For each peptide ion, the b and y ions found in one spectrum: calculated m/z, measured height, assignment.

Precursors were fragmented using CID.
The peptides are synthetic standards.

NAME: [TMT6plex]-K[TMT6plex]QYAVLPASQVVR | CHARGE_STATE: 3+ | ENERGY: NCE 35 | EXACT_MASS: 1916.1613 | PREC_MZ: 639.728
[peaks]
294.218: 20 = b1++
358.247: 70 = b2++
378.722: 70 = y7++
439.779: 210 = b3++
475.297: 610 = b4++
501.314: 10 = y4+
524.831: 1000 = b5++
581.373: 970 = b6++
587.428: 30 = b1+
588.346: 60 = y5+
629.900: 20 = b7++
659.383: 70 = y6+
665.878: 60 = y12++
708.934: 50 = b9++
756.436: 770 = y7+
772.964: 70 = b10++
822.498: 100 = b11++
869.520: 170 = y8+
872.032: 40 = b12++
949.587: 20 = b4+
968.589: 90 = y9+
1039.626: 60 = y10+
1048.656: 40 = b5+
1161.740: 50 = b6+
1202.689: 20 = y11+
1330.748: 10 = y12+
$$$$

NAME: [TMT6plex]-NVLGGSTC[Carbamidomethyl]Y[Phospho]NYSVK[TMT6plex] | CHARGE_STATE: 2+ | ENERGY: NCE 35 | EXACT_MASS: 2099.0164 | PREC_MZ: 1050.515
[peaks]
344.213: 100 = b1+
376.276: 550 = y1+
443.282: 230 = b2+
475.344: 120 = y2+
556.366: 270 = b3+
562.376: 120 = y3+
613.387: 130 = b4+
621.775: 20 = y7++
670.409: 160 = b5+
725.440: 100 = y4+
757.441: 80 = b6+
772.836: 40 = y11++
839.482: 60 = y5+
858.488: 50 = b7+
878.913: 20 = y13++
1018.519: 1000 = b8+
1082.512: 30 = y6+
1242.543: 60 = y7+
1261.549: 40 = b9+
1343.590: 80 = y8+
1375.591: 80 = b10+
1430.622: 60 = y9+
1487.644: 60 = y10+
1538.655: 70 = b11+
1544.665: 240 = y11+
1625.687: 30 = b12+
1657.749: 80 = y12+
1724.755: 60 = b13+
1756.818: 10 = y13+
$$$$

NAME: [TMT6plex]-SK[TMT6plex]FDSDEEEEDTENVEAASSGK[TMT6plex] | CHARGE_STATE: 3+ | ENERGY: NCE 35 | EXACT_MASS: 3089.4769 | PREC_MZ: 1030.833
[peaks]
376.276: 60 = y1+
433.297: 130 = y2+
468.781: 320 = b4++
520.329: 190 = y3+
569.811: 230 = b6++
607.361: 470 = y4+
634.332: 90 = b7++
661.344: 20 = y11++
678.398: 380 = y5+
698.853: 120 = b8++
718.857: 10 = y12++
749.435: 450 = y6+
763.375: 100 = b9++
827.896: 170 = b10++
878.478: 680 = y7+
885.410: 810 = b11++
935.933: 120 = b12++
936.555: 240 = b4+
977.547: 200 = y8+
1000.455: 530 = b13++
1057.476: 640 = b14++
1091.589: 190 = y9+
1107.010: 1000 = b15++
1138.615: 60 = b6+
1171.532: 780 = b16++
1207.050: 560 = b17++
1220.632: 80 = y10+
1242.569: 660 = b18++
1267.657: 40 = b7+
1286.085: 240 = b19++
1321.680: 210 = y11+
1329.601: 100 = b20++
1358.111: 50 = b21++
1387.648: 20 = y21++
1396.700: 40 = b8+
1436.707: 60 = y12+
1525.742: 30 = b9+
1565.749: 20 = y13+
1654.785: 40 = b10+
1694.792: 20 = y14+
1769.812: 40 = b11+
1823.834: 20 = y15+
$$$$

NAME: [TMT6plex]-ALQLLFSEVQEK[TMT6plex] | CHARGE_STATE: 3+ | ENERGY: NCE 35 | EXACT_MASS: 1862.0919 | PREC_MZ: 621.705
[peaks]
317.192: 85 = y3++
366.726: 113 = y4++
376.276: 1000 = y1+
414.291: 14 = b2+
431.248: 28 = y5++
474.764: 155 = y6++
505.318: 718 = y2+
542.350: 28 = b3+
548.298: 70 = y7++
604.840: 225 = y8++
633.377: 930 = y3+
655.434: 85 = b4+
661.382: 56 = y9++
732.445: 183 = y4+
768.518: 282 = b5+
861.488: 28 = y5+
915.586: 225 = b6+
948.520: 42 = y6+
1002.619: 56 = b7+
1095.588: 14 = y7+
1131.661: 127 = b8+
1230.729: 85 = b9+
$$$$

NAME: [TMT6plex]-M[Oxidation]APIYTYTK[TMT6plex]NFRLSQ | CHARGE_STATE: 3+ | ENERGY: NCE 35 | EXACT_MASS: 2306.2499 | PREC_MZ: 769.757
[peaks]
234.108: 11 = y2+
347.193: 11 = y3+
377.206: 85 = b1+
448.243: 64 = b2+
503.294: 74 = y4+
561.335: 106 = y7++
611.859: 64 = y8++
650.362: 85 = y5+
658.380: 85 = b4+
693.391: 192 = y9++
772.433: 11 = b9++
821.443: 53 = b5+
825.446: 74 = y11++
829.455: 96 = b10++
881.988: 32 = y12++
902.989: 74 = b11++
922.491: 74 = b6+
930.514: 1000 = y13++
966.033: 713 = y14++
981.040: 53 = b12++
1037.582: 43 = b13++
1081.098: 43 = b14++
1085.554: 32 = b7+
1121.663: 53 = y7+
1222.711: 74 = y8+
1385.774: 32 = y9+
1486.822: 32 = y10+
$$$$

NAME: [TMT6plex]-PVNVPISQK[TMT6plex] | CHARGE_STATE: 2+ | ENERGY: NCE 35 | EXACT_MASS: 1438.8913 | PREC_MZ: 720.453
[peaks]
376.276: 90 = y1+
426.291: 110 = b2+
504.334: 50 = y2+
540.334: 480 = b3+
591.366: 170 = y3+
639.403: 520 = b4+
704.450: 30 = y4+
736.456: 10 = b5+
801.503: 1000 = y5+
849.540: 70 = b6+
900.572: 120 = y6+
936.572: 30 = b7+
1014.615: 160 = y7+
1064.630: 40 = b8+
1113.683: 30 = y8+
$$$$

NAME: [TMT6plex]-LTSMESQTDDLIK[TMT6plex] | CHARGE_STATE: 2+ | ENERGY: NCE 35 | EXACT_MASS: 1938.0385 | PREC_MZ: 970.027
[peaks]
343.254: 180 = b1+
376.276: 660 = y1+
444.302: 130 = b2+
489.360: 220 = y2+
531.334: 210 = b3+
574.822: 10 = y8++
602.444: 1000 = y3+
662.374: 210 = b4+
704.863: 20 = y10++
717.471: 790 = y4+
748.379: 20 = y11++
791.417: 600 = b5+
798.903: 90 = y12++
832.498: 150 = y5+
878.449: 200 = b6+
933.545: 310 = y6+
1006.508: 220 = b7+
1061.604: 90 = y7+
1107.555: 110 = b8+
1148.636: 520 = y8+
1222.582: 750 = b9+
1277.679: 210 = y9+
1337.609: 950 = b10+
1408.719: 150 = y10+
1450.693: 310 = b11+
1495.751: 210 = y11+
1563.777: 500 = b12+
1596.799: 370 = y12+
$$$$

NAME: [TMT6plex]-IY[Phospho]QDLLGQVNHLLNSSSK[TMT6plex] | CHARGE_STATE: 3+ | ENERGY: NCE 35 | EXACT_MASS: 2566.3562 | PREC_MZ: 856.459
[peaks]
343.254: 60 = b1+
376.276: 280 = y1+
432.753: 30 = y6++
463.308: 120 = y2+
489.295: 120 = y7++
550.340: 140 = y3+
557.825: 90 = y8++
586.284: 120 = b2+
614.846: 90 = y9++
637.372: 270 = y4+
664.380: 80 = y10++
714.343: 70 = b3+
728.409: 80 = y11++
751.415: 520 = y5+
756.920: 310 = y12++
795.898: 480 = b11++
813.462: 210 = y13++
829.369: 1000 = b4+
864.499: 510 = y6+
870.004: 130 = y14++
908.982: 400 = b13++
927.518: 30 = y15++
942.453: 200 = b5+
966.003: 230 = b14++
977.583: 380 = y7+
991.547: 50 = y16++
1009.519: 60 = b15++
1053.035: 40 = b16++
1055.538: 260 = b6+
1096.551: 80 = b17++
1112.559: 120 = b7+
1114.642: 120 = y8+
1228.685: 120 = y9+
1240.618: 150 = b8+
1327.753: 30 = y10+
1339.686: 120 = b9+
1453.729: 150 = b10+
1455.812: 40 = y11+
$$$$

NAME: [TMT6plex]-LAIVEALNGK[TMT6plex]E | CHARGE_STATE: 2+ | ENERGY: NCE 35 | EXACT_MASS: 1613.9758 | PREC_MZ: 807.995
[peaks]
343.254: 590 = b1+
414.291: 960 = b2+
505.318: 110 = y2+
527.375: 1000 = b3+
544.811: 30 = y8++
562.340: 480 = y3+
626.444: 580 = b4+
636.872: 20 = y10++
676.383: 590 = y4+
755.486: 670 = b5+
789.467: 360 = y5+
826.524: 430 = b6+
860.504: 590 = y6+
939.608: 270 = b7+
989.547: 510 = y7+
1053.651: 130 = b8+
1088.615: 550 = y8+
1110.672: 30 = b9+
1201.699: 180 = y9+
1272.736: 180 = y10+
$$$$

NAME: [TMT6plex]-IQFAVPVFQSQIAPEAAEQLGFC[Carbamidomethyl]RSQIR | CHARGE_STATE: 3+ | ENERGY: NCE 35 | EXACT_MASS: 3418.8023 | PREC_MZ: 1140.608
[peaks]
343.254: 63 = b1+
471.313: 139 = b2+
503.294: 38 = y4+
512.261: 13 = y8++
568.803: 25 = y9++
618.381: 190 = b3+
632.833: 114 = y10++
689.418: 443 = b4+
697.354: 25 = y11++
732.872: 13 = y12++
768.391: 152 = y13++
788.487: 595 = b5+
819.425: 13 = y6+
881.439: 76 = y15++
885.540: 25 = b6+
916.957: 101 = y16++
966.494: 38 = y7+
973.499: 63 = y17++
984.608: 127 = b7+
1023.515: 51 = y8+
1037.529: 51 = y18++
1081.045: 76 = y19++
1145.074: 13 = y20++
1218.608: 101 = y21++
1259.735: 63 = b9+
1264.658: 63 = y10+
1268.142: 38 = y22++
1316.669: 1000 = y23++
1346.767: 25 = b10+
1366.203: 418 = y24++
1393.700: 51 = y11+
1401.721: 494 = y25++
1459.265: 89 = b24++
1464.738: 13 = y12+
1474.826: 304 = b11+
1502.781: 25 = b25++
1535.775: 38 = y13+
1539.285: 418 = y27++
1566.811: 63 = b26++
1587.910: 114 = b12+
1623.353: 127 = b27++
1658.947: 114 = b13+
1761.870: 38 = y15+
1885.042: 51 = b15+
$$$$

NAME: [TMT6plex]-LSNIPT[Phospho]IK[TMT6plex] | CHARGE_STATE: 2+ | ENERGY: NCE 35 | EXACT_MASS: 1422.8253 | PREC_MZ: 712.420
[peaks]
343.254: 120 = b1+
376.276: 340 = y1+
430.286: 50 = b2+
489.360: 630 = y2+
541.296: 10 = y7++
544.329: 220 = b3+
657.413: 1000 = b4+
670.374: 240 = y3+
754.466: 20 = b5+
767.427: 290 = y4+
880.511: 30 = y5+
935.480: 30 = b6+
994.554: 30 = y6+
1048.564: 50 = b7+
1081.586: 50 = y7+
$$$$